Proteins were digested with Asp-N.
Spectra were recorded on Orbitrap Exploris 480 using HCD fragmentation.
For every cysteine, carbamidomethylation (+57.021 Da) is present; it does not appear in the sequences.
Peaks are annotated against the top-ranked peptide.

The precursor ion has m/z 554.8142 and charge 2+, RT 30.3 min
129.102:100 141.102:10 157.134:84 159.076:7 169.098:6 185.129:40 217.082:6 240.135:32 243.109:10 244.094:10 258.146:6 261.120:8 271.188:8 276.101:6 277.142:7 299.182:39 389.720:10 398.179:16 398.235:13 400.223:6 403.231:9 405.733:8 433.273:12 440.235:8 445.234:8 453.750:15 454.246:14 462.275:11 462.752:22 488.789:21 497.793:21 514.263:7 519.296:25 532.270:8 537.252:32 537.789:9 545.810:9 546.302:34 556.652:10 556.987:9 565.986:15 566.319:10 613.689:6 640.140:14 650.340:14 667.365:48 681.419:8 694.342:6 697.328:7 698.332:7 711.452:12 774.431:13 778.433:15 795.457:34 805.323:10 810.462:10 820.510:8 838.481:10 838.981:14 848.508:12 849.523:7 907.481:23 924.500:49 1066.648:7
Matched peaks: {"261.12": "y2 +QN", "398.18": "y3 +H", "667.37": "y5 +IR", "795.46": "y6 +K", "398.24": "y6(2+)", "924.50": "y7 +E", "462.75": "y7(2+)", "519.30": "y8(2+) +L", "185.13": "b2 +AL", "711.45": "b6", "848.51": "b7 +H", "488.79": "b8(2+) +Q", "243.11": "y2-H2O", "244.09": "y2-NH3", "537.25": "y4-NH3", "650.34": "y5-NH3", "778.43": "y6-NH3", "389.72": "y6-NH3(2+)", "907.48": "y7-NH3", "453.75": "y7-H2O(2+)", "454.25": "y7-NH3(2+)", "157.13": "a2", "545.81": "prec-H2O(2+)", "546.30": "prec-NH3(2+)", "240.14": "int EK-H2O", "258.15": "int EK"}
Putative peptide: ALEKIRHQN
How sure: 0.99
PTMs: none | Theoretical neutral mass: 1107.6149 Da | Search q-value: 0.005 | Observed mass: 1107.614 Da | Cleavage: one end was not made by the enzyme | Order taken from the database: I5-R6